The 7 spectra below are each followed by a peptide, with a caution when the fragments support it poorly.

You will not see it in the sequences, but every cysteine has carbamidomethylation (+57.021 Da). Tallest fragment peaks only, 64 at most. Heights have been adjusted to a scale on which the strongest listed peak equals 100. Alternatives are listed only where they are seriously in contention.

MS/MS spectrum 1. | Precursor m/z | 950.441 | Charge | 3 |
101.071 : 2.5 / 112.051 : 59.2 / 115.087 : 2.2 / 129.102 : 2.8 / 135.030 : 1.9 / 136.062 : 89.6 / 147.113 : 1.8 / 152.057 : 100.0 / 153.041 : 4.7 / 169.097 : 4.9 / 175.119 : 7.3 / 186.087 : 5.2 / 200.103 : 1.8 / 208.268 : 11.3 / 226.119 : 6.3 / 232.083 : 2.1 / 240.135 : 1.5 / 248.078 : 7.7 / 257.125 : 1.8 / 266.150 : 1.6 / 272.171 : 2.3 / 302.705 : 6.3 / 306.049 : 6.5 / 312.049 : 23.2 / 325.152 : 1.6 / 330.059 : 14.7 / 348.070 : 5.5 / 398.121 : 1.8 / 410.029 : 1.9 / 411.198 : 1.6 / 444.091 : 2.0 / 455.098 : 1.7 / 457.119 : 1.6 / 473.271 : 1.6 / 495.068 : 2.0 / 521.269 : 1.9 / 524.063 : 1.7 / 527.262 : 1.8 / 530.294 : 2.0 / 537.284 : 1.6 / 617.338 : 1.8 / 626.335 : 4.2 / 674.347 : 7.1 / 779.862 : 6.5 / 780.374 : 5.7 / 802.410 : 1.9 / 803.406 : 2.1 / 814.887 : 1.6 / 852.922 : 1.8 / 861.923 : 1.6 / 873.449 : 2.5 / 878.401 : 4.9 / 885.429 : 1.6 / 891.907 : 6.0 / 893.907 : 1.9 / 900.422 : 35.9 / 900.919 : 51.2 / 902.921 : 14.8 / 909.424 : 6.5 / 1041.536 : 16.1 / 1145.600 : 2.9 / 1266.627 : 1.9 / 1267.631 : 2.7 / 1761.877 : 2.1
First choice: GQQAAAVSASASASGSAT(ph)PQPAAQGSGPTGAK, leaning, 70% / GQQAAAVSASASAS(ph)GSATPQPAAQGSGPTGAK, doubtful, 5% / GQQAAAVSASASASGS(ph)ATPQPAAQGSGPTGAK, doubtful, 5%
The site of the modification is ambiguous.
Identified fragments for the first candidate: 147.113 y1+, 473.271 y5+, 530.294 y6+, 674.347 y8+, 802.410 y9+, 873.449 y10+, 1041.536 y12+, 521.269 y12++, 1266.627 y14+, 186.087 b2+, 527.262 b6+, 626.335 b7+, 129.102 y1-H2O+, 861.923 y20-H3PO4++, 101.071 immonium Q, 1267.631 y14+ isotope

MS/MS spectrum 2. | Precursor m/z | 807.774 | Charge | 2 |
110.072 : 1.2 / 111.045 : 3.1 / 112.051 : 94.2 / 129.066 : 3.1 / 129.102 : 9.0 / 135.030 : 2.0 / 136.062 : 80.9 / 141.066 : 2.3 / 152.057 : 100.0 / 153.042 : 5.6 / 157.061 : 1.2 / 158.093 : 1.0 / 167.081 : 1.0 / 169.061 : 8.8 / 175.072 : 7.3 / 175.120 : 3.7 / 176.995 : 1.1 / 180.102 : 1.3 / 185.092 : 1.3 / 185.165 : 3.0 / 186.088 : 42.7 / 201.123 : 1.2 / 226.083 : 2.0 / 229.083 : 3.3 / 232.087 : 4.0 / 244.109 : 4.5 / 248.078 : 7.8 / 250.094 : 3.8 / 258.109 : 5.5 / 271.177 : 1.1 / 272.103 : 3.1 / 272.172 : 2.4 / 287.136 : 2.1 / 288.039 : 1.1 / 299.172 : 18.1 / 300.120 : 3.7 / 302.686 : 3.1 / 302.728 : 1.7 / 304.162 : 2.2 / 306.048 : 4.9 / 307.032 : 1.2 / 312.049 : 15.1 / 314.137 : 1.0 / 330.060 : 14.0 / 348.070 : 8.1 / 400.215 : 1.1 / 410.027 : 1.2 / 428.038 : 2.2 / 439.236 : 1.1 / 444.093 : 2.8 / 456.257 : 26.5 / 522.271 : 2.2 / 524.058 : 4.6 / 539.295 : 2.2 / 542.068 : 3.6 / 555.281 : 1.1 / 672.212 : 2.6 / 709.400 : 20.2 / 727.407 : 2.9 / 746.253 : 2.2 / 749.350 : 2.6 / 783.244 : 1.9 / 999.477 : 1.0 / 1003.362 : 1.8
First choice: GQIVT(ph)TESDDDTSS(ph), doubtful, 25% / GQIVTT(ph)ESDDDTSS(ph), doubtful, 15% / GQIVTTES(ph)DDDTSS(ph), doubtful, 10%
The site of the modification is ambiguous.
Identified fragments for the first candidate: 186.088 b2+, 299.172 b3+, 175.072 y2-H3PO4+, 169.061 b2-NH3+, 158.093 a2+, 271.177 a3+

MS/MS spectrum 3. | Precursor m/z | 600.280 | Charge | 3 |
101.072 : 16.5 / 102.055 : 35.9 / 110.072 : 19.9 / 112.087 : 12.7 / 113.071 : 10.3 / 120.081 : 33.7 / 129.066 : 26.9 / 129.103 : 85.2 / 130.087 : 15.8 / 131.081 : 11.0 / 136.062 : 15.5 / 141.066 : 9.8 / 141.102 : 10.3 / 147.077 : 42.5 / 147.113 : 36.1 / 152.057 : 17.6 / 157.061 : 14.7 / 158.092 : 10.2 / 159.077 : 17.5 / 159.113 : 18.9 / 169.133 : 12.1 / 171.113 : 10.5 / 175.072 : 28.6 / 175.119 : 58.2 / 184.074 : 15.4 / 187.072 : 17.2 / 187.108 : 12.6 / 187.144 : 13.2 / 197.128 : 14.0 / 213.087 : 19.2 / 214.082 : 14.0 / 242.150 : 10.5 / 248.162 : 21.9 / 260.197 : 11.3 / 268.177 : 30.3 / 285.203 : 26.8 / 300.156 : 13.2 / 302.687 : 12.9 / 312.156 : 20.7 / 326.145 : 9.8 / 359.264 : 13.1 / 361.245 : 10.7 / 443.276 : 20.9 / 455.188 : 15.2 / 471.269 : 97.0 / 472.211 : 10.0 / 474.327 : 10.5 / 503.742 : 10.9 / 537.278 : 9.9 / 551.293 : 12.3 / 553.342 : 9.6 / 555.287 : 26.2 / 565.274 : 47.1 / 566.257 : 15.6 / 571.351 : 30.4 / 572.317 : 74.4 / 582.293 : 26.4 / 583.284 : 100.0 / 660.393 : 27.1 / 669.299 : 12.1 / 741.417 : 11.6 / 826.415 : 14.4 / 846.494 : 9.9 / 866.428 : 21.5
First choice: ERES(ph)GQGESVADLLTK, fairly confident, 85%
Molecular formula: C70H120N21O32P
Identified fragments: 147.113 y1+, 248.162 y2+, 361.245 y3+, 474.327 y4+, 660.393 y6+, 846.494 y8+, 129.103 y1-H2O+, 130.087 y1-NH3+, 571.351 y5-H2O+, 669.299 b6-H3PO4+, 102.055 a1+, 101.072 immonium Q, 112.087 immonium R-NH3

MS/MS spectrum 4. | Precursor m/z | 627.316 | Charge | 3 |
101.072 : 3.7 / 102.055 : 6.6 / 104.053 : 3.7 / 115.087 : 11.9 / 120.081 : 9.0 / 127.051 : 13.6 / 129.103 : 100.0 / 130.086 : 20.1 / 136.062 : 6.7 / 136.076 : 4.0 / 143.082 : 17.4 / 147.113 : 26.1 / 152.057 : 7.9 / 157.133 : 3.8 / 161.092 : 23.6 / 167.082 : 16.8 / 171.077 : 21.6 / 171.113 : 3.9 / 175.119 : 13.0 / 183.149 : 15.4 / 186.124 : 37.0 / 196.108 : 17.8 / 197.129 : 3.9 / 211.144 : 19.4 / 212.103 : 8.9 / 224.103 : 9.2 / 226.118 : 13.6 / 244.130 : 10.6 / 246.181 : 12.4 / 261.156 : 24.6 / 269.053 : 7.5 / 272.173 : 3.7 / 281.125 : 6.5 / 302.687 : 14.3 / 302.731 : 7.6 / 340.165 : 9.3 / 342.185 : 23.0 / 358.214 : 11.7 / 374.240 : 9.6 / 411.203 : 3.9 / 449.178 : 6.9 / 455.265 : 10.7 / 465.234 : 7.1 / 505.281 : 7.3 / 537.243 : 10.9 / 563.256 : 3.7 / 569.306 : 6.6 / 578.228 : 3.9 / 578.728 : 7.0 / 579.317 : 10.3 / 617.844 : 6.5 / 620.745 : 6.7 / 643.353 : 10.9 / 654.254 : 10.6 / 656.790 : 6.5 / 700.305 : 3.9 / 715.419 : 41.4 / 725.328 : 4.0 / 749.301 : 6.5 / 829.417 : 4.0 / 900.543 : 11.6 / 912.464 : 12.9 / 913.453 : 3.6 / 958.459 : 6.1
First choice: TS(ph)PNQASTIGKPLMINK, leaning, 80%
Identified fragments: 147.113 y1+, 261.156 y2+, 374.240 y3+, 505.281 y4+, 715.419 y6+, 358.214 y6++, 900.543 y8+, 269.053 b2+, 129.103 y1-H2O+, 130.086 y1-NH3+, 244.130 y2-NH3+, 171.077 b2-H3PO4+, 340.165 internal PNQ, 342.185 internal PLM, 101.072 immonium Q, 104.053 immonium M

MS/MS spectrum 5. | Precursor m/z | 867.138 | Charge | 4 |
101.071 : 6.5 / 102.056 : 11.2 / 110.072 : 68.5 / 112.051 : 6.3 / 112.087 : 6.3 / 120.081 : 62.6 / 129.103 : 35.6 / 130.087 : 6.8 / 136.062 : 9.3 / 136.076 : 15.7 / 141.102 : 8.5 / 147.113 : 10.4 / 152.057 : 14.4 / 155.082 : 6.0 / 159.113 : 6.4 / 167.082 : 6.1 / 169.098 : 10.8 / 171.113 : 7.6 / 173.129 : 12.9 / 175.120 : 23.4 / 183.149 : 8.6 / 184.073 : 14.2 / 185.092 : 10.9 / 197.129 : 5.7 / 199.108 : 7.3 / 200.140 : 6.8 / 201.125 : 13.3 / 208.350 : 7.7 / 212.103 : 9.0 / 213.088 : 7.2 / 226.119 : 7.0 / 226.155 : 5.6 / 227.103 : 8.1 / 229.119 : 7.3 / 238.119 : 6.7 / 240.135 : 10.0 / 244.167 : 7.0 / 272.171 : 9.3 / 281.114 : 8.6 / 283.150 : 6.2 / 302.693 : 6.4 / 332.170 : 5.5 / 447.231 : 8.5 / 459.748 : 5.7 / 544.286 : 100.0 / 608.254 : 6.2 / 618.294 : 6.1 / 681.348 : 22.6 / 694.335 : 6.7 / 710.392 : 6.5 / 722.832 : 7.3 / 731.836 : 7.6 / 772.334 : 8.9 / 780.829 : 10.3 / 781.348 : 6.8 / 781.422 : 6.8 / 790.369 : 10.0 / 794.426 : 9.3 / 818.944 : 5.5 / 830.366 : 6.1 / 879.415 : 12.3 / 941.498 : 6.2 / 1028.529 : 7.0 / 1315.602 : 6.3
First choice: RGS(ph)NLSIAHSDDGTSVATTEAGDDSFLHPGASGR, leaning, 80% / RGSNLS(ph)IAHSDDGTSVATTEAGDDSFLHPGASGR, doubtful, 5%
The site of the modification is ambiguous.
Identified fragments for the first candidate: 175.120 y1+, 447.231 y5+, 544.286 y6+, 681.348 y7+, 794.426 y8+, 941.498 y9+, 1028.529 y10+, 1315.602 y13+, 608.254 b5+, 879.415 b8+, 332.170 y7-H2O++, 283.150 b3-H3PO4+, 710.392 b7-H3PO4+, 790.369 b7-H2O+, 781.422 b8-H3PO4+, 459.748 b9-H3PO4++, 618.294 b12-H3PO4++, 780.829 b15-H2O++, 830.366 b16-H2O++, 155.082 internal PG, 171.113 internal VA, 173.129 internal LS-CO, 201.125 internal LS, 226.119 internal PGA, 102.056 immonium E, 110.072 immonium H, 112.087 immonium R-NH3, 120.081 immonium F

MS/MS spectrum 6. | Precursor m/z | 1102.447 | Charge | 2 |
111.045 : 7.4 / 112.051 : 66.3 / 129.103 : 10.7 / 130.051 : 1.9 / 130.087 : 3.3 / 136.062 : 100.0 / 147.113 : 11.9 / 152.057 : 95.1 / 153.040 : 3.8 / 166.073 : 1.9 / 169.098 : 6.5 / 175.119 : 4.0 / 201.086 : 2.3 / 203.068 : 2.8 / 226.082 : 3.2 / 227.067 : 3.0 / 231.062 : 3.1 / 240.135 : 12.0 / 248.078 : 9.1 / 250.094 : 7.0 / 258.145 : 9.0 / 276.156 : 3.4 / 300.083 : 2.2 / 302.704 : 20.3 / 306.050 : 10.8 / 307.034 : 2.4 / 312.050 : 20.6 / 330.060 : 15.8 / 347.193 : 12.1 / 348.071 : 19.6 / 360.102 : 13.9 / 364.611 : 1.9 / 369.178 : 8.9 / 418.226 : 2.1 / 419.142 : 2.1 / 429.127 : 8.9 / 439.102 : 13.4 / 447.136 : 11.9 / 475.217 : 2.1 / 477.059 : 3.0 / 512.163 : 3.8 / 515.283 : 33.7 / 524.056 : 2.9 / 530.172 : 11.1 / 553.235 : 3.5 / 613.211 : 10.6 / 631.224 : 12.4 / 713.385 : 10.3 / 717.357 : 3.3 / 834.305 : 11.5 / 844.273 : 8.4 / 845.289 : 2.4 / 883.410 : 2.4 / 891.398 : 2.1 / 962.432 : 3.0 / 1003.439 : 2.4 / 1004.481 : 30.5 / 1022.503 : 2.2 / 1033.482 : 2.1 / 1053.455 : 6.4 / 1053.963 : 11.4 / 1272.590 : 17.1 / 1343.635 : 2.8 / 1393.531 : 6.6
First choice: S(ph)DDSTTNAPAAAAAS(ph)PTPAAEK, tentative, 50% / SDDS(ph)TTNAPAAAAAS(ph)PTPAAEK, doubtful, 20% / SDDST(ph)TNAPAAAAAS(ph)PTPAAEK, doubtful, 10% / SDDSTT(ph)NAPAAAAAS(ph)PTPAAEK, doubtful, 5%
The site of the modification is ambiguous.
Identified fragments for the first candidate: 147.113 y1+, 276.156 y2+, 347.193 y3+, 418.226 y4+, 515.283 y5+, 713.385 y7+, 129.103 y1-H2O+, 130.087 y1-NH3+, 258.145 y2-H2O+, 300.083 b3-H3PO4+, 1393.531 b15-H3PO4+, 1053.455 precursor-H3PO4++, 1053.963 precursor-H3PO4++ isotope

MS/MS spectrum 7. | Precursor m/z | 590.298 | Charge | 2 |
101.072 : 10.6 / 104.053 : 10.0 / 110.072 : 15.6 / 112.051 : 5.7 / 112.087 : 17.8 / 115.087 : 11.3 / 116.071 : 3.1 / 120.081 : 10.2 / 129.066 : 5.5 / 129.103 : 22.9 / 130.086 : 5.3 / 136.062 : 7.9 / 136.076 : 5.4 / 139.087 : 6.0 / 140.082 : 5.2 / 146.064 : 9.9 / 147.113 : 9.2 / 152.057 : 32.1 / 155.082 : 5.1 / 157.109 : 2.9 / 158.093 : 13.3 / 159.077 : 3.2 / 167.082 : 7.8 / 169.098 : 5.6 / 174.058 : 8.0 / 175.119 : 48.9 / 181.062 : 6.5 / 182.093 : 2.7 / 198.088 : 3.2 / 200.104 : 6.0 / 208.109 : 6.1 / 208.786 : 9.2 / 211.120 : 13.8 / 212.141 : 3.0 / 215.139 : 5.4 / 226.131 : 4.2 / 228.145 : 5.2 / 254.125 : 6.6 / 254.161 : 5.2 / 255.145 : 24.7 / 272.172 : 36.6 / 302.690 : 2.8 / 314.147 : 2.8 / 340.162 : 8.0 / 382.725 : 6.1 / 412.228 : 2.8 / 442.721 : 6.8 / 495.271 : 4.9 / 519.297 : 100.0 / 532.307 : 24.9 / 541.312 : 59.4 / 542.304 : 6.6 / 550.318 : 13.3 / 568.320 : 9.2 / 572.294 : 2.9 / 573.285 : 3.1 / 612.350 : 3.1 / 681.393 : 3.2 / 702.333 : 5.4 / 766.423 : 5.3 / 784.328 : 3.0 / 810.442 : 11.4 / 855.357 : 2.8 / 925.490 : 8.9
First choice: KPGRELNGT(ph)K, tentative, 55%
Identified fragments: 147.113 y1+, 568.320 b5+, 681.393 b6+, 129.103 y1-H2O+, 130.086 y1-NH3+, 550.318 b5-H2O+, 541.312 precursor-H3PO4++, 112.087 immonium R-NH3

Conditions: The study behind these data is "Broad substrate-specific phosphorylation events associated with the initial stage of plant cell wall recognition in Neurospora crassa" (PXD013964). organism=Neurospora crassa. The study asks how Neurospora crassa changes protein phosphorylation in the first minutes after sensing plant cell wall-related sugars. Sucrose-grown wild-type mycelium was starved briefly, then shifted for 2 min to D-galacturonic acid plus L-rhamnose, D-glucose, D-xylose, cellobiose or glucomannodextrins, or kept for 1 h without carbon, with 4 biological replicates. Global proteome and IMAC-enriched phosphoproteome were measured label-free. Digest: trypsin. Mass spectrometer used: Q Exactive.